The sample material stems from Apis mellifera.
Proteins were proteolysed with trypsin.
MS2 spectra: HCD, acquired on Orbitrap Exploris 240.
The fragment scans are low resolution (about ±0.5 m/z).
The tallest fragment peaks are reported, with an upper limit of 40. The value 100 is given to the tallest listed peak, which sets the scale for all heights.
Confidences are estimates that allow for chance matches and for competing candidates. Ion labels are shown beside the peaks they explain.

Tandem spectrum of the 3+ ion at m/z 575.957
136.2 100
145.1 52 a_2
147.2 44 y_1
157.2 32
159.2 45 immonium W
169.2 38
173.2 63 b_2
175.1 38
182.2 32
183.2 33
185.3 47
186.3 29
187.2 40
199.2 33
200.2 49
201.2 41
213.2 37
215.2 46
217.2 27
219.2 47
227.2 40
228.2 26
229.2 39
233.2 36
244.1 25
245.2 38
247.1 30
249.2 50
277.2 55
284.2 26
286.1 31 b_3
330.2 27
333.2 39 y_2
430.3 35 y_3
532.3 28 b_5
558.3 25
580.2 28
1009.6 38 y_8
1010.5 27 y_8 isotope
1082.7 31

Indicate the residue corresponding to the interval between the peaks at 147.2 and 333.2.
Observed 186.0, residue mass 186.1, matched to tryptophan (W).

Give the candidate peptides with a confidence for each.
TAIVFGQPESHEPWK [98%]